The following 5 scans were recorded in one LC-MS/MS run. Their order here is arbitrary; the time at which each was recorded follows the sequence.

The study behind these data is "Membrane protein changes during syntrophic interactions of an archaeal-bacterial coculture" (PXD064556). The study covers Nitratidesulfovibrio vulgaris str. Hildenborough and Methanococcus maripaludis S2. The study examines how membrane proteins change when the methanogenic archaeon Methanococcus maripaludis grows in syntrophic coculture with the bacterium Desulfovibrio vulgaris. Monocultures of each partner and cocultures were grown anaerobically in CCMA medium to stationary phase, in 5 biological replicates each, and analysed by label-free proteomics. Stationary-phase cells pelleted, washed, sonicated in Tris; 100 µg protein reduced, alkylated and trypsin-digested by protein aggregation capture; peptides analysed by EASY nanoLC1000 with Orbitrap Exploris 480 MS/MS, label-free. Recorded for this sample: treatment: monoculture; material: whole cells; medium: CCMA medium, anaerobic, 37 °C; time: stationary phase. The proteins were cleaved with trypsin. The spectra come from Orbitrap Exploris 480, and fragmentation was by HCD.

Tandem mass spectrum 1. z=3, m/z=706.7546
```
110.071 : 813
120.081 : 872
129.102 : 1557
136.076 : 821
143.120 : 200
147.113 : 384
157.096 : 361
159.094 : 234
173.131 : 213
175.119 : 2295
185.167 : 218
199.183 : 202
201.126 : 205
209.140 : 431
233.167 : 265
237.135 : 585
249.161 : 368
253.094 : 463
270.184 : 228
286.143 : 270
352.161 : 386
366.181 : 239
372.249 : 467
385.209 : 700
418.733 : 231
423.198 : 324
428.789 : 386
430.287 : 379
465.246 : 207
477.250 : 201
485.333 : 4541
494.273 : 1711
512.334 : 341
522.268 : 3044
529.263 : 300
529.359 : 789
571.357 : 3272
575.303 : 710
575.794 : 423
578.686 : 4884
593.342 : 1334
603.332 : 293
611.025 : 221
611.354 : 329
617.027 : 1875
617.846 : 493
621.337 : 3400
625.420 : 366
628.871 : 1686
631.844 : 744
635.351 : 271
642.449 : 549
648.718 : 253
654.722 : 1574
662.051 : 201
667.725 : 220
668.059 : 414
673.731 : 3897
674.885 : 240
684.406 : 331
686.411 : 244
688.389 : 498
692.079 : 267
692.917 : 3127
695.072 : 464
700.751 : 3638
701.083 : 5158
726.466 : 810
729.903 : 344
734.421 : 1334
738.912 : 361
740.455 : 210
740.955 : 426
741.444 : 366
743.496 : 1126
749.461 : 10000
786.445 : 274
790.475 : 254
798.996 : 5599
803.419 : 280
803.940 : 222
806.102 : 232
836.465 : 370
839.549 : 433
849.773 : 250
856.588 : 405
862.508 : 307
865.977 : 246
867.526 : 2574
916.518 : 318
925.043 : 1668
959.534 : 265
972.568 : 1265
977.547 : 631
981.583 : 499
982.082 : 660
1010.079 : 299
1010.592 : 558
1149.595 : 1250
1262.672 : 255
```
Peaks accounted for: {"175.119": "y1", "430.287": "y3", "529.359": "y4", "642.449": "y5", "743.496": "y6", "372.249": "y6++", "856.588": "y7", "428.789": "y7++", "485.333": "y8++", "571.357": "y10++", "628.871": "y11++", "692.917": "y12++", "749.461": "y13++", "798.996": "y14++", "867.526": "y15++", "925.043": "y16++", "617.027": "y16+++", "981.583": "y17++", "654.722": "y17+++", "1010.079": "y18++", "673.731": "y18+++", "157.096": "b2", "270.184": "b3", "385.209": "b4", "522.268": "b5", "621.337": "b6", "734.421": "b7", "862.508": "b8", "977.547": "b9", "1149.595": "b11", "575.303": "b11++", "1262.672": "b12", "631.844": "b12++", "688.389": "b13++", "738.912": "b14++", "972.568": "b18++", "512.334": "y4-NH3", "625.420": "y5-NH3", "726.466": "y6-NH3", "839.549": "y7-NH3", "684.406": "y12-NH3++", "740.455": "y13-H2O++", "740.955": "y13-NH3++", "790.475": "y14-NH3++", "916.518": "y16-NH3++", "603.332": "b6-H2O", "959.534": "b9-H2O", "729.903": "b14-H2O++", "786.445": "b15-H2O++", "836.465": "b16-NH3++", "129.102": "a2", "494.273": "a5", "593.342": "a6", "700.751": "p-H2O+++", "701.083": "p-NH3+++", "209.140": "int. HV-CO", "237.135": "int. HV", "253.094": "int. DH", "286.143": "int. GLD", "352.161": "int. DHV", "366.181": "int. LDH", "423.198": "int. GLDH", "465.246": "int. LDHV", "110.071": "Imm-H", "982.082": "y17++ iso1"}
Putative peptide: VGLDHVLKDGDILTIVVRR - confident, 99%
Retention time: 32.7 min

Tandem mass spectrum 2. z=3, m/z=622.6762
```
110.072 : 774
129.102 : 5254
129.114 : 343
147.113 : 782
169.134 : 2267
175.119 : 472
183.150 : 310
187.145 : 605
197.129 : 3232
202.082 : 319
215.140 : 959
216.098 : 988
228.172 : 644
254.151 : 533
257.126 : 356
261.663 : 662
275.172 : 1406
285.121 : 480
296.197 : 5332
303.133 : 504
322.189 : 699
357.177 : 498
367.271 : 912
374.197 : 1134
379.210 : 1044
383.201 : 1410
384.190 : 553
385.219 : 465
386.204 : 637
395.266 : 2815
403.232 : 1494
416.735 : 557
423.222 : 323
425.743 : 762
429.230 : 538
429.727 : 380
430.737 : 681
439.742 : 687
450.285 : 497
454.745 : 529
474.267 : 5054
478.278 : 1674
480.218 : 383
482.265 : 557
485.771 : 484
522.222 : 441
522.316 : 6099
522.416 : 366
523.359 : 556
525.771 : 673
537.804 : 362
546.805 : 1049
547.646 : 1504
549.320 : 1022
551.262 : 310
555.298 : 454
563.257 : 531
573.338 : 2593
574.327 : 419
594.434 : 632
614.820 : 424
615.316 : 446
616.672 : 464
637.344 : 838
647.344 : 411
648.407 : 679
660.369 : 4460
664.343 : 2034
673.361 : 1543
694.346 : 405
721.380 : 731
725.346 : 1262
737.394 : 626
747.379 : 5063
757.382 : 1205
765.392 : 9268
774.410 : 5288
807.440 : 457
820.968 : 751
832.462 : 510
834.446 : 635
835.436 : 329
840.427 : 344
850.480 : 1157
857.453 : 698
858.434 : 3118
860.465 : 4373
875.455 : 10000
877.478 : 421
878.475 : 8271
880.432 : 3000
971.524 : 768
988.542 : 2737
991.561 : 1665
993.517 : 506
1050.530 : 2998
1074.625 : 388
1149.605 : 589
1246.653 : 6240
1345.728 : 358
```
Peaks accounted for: {"147.113": "y1", "275.172": "y3", "403.232": "y4", "474.267": "y5", "573.338": "y6", "660.369": "y7", "774.410": "y8", "875.455": "y9", "988.542": "y10", "322.189": "b3", "379.210": "b4", "478.278": "b5", "549.320": "b6", "664.343": "b7", "765.392": "b8", "383.201": "b8++", "878.475": "b9", "439.742": "b9++", "991.561": "b10", "546.805": "b11++", "647.344": "b13++", "860.465": "b18++", "129.102": "y1-H2O", "385.219": "y4-H2O", "386.204": "y4-NH3", "757.382": "y8-NH3", "857.453": "y9-H2O", "858.434": "y9-NH3", "429.230": "y9-H2O++", "971.524": "y10-NH3", "485.771": "y10-H2O++", "747.379": "b8-H2O", "374.197": "b8-H2O++", "430.737": "b9-H2O++", "537.804": "b11-H2O++", "450.285": "a5", "737.394": "a8", "850.480": "a9", "616.672": "p-H2O+++", "187.145": "int. TL-CO", "197.129": "int. TL-H2O", "202.082": "int. NS", "215.140": "int. TL", "216.098": "int. TN", "257.126": "int. AQG", "285.121": "int. TNS-H2O", "303.133": "int. TNS", "110.072": "Imm-H"}
Putative peptide: IAHGVADTLITNSVAQGAK - confident, 99%
Another precursor seems to contribute: KVPVVVPVGIDQDPHIR, 3+, precursor 623.37. Ions: y1 175.119, b2 228.172, y4 522.316, b5 523.359, y5 637.344, y7 880.432, y8 993.517, y9 1050.530, y10 1149.605, y11 1246.653, y12 1345.728
Retention time: 24.6 min

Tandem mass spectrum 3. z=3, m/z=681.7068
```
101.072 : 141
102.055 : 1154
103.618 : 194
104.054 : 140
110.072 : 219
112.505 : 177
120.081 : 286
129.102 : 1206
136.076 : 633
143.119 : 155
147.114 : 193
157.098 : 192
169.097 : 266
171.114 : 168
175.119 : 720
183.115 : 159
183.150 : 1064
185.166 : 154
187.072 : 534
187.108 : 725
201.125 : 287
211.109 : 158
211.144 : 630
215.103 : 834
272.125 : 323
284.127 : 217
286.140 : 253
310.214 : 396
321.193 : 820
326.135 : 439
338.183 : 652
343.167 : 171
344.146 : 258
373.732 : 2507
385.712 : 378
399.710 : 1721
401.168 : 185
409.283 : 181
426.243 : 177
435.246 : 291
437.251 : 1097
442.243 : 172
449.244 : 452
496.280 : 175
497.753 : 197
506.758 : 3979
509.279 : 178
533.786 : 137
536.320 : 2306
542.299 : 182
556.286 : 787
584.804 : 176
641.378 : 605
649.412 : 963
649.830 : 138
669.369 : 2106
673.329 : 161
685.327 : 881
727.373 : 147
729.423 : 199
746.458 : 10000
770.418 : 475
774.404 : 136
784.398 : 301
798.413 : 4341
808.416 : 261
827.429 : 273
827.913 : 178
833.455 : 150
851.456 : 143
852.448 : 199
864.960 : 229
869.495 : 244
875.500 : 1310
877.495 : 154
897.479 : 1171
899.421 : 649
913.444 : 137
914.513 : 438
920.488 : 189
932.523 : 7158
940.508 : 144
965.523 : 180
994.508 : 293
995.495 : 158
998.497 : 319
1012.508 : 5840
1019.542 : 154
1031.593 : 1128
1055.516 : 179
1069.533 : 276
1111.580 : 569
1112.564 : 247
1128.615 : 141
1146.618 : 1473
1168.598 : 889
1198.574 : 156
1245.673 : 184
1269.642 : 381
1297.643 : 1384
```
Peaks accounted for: {"175.119": "y1", "338.183": "y2", "437.251": "y3", "536.320": "y4", "746.458": "y6", "373.732": "y6++", "875.500": "y7", "932.523": "y8", "1031.593": "y9", "1146.618": "y10", "171.114": "b2", "442.243": "b4", "556.286": "b6", "669.369": "b7", "798.413": "b8", "399.710": "b8++", "897.479": "b9", "449.244": "b9++", "1012.508": "b10", "506.758": "b10++", "1111.580": "b11", "1168.598": "b12", "584.804": "b12++", "1297.643": "b13", "914.513": "y8-H2O", "1128.615": "y10-H2O", "497.753": "b10-H2O++", "143.119": "a2", "641.378": "a7", "770.418": "a8", "1269.642": "a13", "129.102": "int. VG-CO", "157.098": "int. VG", "183.150": "int. PI-CO", "187.072": "int. GE", "187.108": "int. VD-CO", "211.144": "int. PI", "215.103": "int. VD", "272.125": "int. DVG", "284.127": "int. GEP", "286.140": "int. VGE", "310.214": "int. PIV", "326.135": "int. EVD-H2O", "344.146": "int. EVD", "401.168": "int. DVGE", "409.283": "int. PIVV", "102.055": "Imm-E", "136.076": "Imm-Y"}
Putative peptide: IGRDGGIEVDVGEPIVVYR - confident, 99%
Retention time: 30.6 min

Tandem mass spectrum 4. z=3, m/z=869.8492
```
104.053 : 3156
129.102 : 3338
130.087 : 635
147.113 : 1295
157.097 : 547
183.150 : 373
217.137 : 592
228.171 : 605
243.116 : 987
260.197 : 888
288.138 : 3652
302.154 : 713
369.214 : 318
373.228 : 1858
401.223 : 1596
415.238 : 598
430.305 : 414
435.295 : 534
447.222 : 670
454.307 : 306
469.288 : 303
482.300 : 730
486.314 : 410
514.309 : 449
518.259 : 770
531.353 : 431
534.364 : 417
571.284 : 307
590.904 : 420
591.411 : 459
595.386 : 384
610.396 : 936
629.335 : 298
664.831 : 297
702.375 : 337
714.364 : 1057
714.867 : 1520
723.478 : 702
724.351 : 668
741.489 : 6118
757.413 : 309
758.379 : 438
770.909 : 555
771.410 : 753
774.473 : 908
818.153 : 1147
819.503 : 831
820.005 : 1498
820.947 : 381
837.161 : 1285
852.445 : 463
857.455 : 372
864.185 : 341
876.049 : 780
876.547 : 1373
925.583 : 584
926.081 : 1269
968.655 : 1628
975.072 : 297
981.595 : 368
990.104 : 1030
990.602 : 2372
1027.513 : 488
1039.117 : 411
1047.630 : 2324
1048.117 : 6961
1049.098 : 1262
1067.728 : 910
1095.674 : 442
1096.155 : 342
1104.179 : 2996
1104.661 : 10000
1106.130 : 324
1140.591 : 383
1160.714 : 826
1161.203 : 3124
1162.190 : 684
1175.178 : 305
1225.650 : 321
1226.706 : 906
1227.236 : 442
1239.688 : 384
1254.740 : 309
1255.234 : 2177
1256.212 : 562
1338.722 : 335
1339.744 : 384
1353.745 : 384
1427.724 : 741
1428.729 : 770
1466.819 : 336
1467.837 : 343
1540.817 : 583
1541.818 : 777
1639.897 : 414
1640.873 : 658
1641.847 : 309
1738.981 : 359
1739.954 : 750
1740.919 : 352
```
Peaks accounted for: {"147.113": "y1", "260.197": "y2", "430.305": "y4", "531.353": "y5", "741.489": "y7", "435.295": "y8++", "968.655": "y9", "1067.728": "y10", "534.364": "y10++", "590.904": "y11++", "819.503": "y15++", "876.049": "y16++", "925.583": "y17++", "990.104": "y18++", "1047.630": "y19++", "1160.714": "y21++", "1254.740": "y23++", "157.097": "b2", "288.138": "b3", "401.223": "b4", "514.309": "b5", "629.335": "b6", "758.379": "b7", "857.455": "b8", "1427.724": "b13", "714.364": "b13++", "1540.817": "b14", "770.909": "b14++", "1639.897": "b15", "130.087": "y1-NH3", "723.478": "y7-H2O", "981.595": "y18-NH3++", "1039.117": "y19-NH3++", "129.102": "a2", "373.228": "a4", "486.314": "a5", "302.154": "int. GMI", "369.214": "int. PLTG", "415.238": "int. GMIL", "482.300": "int. PLTGI", "595.386": "int. PLTGIL", "104.053": "Imm-M", "591.411": "y11++ iso1", "714.867": "b13++ iso1", "771.410": "b14++ iso1", "820.005": "y15++ iso1", "876.547": "y16++ iso1", "926.081": "y17++ iso1", "990.602": "y18++ iso1", "1428.729": "b13 iso1", "1541.818": "b14 iso1"}
Putative peptide: VGMILDEVIGRDEIVVKPLTGILK - confident, 99%
Retention time: 43.1 min

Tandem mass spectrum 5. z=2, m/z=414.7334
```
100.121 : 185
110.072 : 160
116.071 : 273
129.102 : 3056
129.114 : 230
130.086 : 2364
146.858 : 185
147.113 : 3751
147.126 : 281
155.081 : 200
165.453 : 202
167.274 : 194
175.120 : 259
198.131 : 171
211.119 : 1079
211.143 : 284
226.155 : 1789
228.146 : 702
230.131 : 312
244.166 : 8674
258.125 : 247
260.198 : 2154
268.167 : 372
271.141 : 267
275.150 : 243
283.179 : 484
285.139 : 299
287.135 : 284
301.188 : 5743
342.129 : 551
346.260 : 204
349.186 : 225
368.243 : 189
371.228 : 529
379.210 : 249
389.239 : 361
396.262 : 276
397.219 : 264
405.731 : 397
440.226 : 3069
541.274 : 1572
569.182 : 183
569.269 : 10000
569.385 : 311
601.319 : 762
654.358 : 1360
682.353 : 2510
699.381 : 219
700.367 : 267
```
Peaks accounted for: {"147.113": "y1", "260.198": "y2", "389.239": "y3", "601.319": "y5", "379.210": "y6++", "228.146": "b2", "440.226": "b4", "569.269": "b5", "285.139": "b5++", "682.353": "b6", "129.102": "y1-H2O", "130.086": "y1-NH3", "371.228": "y3-H2O", "211.119": "b2-NH3", "541.274": "a5", "654.358": "a6", "405.731": "p-H2O++", "342.129": "int. PDE", "129.114": "Imm-R"}
Putative peptide: ARPDEIK - confident, 98%
Retention time: 7.4 min